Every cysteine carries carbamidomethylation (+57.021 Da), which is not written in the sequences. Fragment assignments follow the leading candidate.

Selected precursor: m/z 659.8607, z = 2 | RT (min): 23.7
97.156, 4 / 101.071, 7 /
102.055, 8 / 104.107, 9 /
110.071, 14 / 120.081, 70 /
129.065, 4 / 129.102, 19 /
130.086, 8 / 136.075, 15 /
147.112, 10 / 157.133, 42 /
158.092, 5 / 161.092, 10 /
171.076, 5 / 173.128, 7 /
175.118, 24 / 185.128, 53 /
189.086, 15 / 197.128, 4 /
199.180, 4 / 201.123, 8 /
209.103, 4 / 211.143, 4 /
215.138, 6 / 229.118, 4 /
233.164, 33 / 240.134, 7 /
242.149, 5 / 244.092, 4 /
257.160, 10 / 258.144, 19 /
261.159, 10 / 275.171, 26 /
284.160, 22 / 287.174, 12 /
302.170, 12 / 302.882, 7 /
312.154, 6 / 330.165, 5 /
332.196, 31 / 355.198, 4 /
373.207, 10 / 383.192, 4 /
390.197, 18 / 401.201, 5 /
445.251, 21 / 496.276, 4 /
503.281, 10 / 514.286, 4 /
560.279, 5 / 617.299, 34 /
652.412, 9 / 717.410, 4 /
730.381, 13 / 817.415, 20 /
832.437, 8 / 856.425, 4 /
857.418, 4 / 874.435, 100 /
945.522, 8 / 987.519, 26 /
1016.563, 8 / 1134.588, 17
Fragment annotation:
101.071  immonium Q
120.081  immonium F
157.133  a2
158.092  y1-NH3
173.128  int. SL-CO
175.118  y1
185.128  b2
201.123  int. SL
233.164  int. IF-CO
240.134  int. IGS-H2O
244.092  int. DQ
258.144  int. IGS
261.159  int. IF
332.196  b3
445.251  y4
560.279  y5
617.299  y6
730.381  y7
817.415  y8
856.425  y9-H2O
874.435  y9
987.519  y10
1134.588  y11
Candidates:
#1 AIFIGSLGDQAAR [99%]
Mods: none | Molecular formula: C58H95N17O18 | Calculated monoisotopic mass: 1317.7041 Da | Mass error: +2.1 ppm | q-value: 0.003 | Protein match: von Willebrand factor A domain-containing protein 8 (Vwa8, Q8CC88) | Position in protein: 1858-1870 | Organism: Mus musculus | Precursor neutral mass: 1317.707 Da | Cleavage: one end was not made by the enzyme

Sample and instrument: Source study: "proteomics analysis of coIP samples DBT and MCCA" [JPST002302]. The origin of the sample is Mus musculus. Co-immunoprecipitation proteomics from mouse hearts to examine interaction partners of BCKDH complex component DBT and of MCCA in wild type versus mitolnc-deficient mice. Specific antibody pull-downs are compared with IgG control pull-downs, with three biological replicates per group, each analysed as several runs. Sample conditions: genotype: wild type; treatment: anti-MCCA antibody pull-down. Protease used: trypsin. Fragmentation: HCD; instrument: Q Exactive.